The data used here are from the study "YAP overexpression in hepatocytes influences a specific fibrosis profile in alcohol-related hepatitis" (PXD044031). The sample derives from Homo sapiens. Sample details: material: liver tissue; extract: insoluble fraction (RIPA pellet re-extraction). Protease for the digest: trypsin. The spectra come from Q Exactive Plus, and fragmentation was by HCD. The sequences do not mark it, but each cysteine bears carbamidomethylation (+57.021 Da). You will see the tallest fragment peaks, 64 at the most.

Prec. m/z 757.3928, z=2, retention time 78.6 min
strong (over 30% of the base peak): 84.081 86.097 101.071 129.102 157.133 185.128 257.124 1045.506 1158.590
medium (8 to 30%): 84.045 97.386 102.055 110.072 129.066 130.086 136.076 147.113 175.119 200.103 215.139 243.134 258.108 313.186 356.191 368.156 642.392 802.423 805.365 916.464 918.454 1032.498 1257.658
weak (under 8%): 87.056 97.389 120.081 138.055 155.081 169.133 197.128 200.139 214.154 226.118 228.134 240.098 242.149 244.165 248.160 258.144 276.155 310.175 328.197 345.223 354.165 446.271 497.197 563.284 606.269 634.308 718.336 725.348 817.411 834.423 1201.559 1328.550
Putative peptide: GAQVIENCPVTGIR (confidence 99%)
Modified residues: only the fixed ones | Elemental formula: C63H108N20O21S | Mass error: -0.5 ppm | Backbone bonds with an ion: 10 of 13 | From protein: Sarcosine dehydrogenase, mitochondrial (SARDH, Q9UL12) | Protein's organism: Homo sapiens | Residues whose order the peaks leave open: G1-A2, P9-V10, G12-I13
Ion assignments: 86.10 (imm L/I), 101.07 (a2), 257.12 (b3), 1045.51 (y9), 1158.59 (y10), 356.19 (b4), 916.46 (y8), 84.05 (imm E-H2O), 129.07 (b2), 642.39 (y6), 175.12 (y1), 200.10 (internal-AQ), 802.42 (y7), 1257.66 (y11), 102.06 (imm E), 243.13 (internal-IE), 215.14 (internal-IE-CO), 258.14 (internal-VTG), 446.27 (y4), 169.13 (internal-PV-CO), 328.20 (y3-NH3), 200.14 (internal-QV-CO), 240.10 (b3-NH3), 228.13 (internal-QV), 87.06 (imm N), 345.22 (y3), 197.13 (internal-PV)